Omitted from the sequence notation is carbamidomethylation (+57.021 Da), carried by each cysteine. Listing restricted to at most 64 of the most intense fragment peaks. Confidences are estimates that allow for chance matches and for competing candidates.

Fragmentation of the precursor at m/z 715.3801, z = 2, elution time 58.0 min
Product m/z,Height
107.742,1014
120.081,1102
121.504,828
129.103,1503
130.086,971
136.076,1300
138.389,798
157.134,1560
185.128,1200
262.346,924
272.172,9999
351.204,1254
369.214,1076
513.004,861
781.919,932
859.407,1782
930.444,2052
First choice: AITTLAELTEDPR
Reliability: 90%
Modifications: none
Chemical formula: C61H104N16O23
Monoisotopic mass: 1428.7460 Da
Mass error: -0.3 ppm
Explained intensity: 61%
Bond coverage: 4 of 12
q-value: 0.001
Precursor neutral mass: 1428.746 Da
Residues the ladder does not order: A1-I2, T3-L5, E7-D11, P12-R13
Peaks accounted for: 272.17 y2+; 859.41 y7+; 930.44 y8+; 185.13 b2+; 369.21 b4-H2O+; 157.13 a2+

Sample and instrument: The specimen is from Aspergillus brasiliensis CBS 101740. Sample conditions: strain: CBS 101740; material: conidia; treatment: untreated control; dose: 0 J/cm2. Enzymatic digestion was performed using trypsin. Data were collected on Q Exactive HF.